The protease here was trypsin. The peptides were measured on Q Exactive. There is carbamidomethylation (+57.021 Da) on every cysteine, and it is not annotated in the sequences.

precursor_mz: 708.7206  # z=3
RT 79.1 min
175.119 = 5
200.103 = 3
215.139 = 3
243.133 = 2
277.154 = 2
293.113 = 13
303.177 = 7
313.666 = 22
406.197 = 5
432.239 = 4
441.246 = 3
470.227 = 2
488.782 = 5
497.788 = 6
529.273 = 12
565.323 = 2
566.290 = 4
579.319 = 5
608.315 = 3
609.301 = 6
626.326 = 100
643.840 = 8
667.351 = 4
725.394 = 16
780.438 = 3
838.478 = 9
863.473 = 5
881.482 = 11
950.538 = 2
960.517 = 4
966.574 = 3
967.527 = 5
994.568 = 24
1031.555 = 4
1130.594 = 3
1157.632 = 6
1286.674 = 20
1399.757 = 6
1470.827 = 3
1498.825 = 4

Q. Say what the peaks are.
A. 175.119 y1 +R | 303.177 y3 +GA | 529.273 y5 +PE | 626.326 y6 +P | 313.666 y6^2+ | 725.394 y7 +V | 838.478 y8 +L | 967.527 y9 +E | 1130.594 y10 +Y | 667.351 b6 | 780.438 b7 +L | 881.482 b8 +T | 441.246 b8^2+ | 994.568 b9 +L | 497.788 b9^2+ | 1157.632 b10 +Y | 579.319 b10^2+ | 1286.674 b11 +E | 643.840 b11^2+ | 1399.757 b12 +L | 1498.825 b13 +V | 608.315 y6-H2O | 609.301 y6-NH3 | 863.473 b8-H2O | 432.239 b8-H2O^2+ | 488.782 b9-H2O^2+ | 966.574 a9 | 1470.827 a13 | 215.139 int LT | 243.133 int EL | 277.154 int LY | 293.113 int YE | 406.197 int LYE

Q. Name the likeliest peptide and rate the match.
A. LNARPDLTLYELVPPEGAR (0.99)

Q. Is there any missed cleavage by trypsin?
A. No.

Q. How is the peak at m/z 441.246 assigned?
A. m/z 441.246 is due to b8^2+, that is, the first 8 residues (LNARPDLT), charge 2+.

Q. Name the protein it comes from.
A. DUF4292 domain-containing protein (MXAN_4668, Q1D3D9), residues 232 to 250.

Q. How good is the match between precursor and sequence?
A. The computed m/z is 708.7198; the error is therefore +1.2 ppm.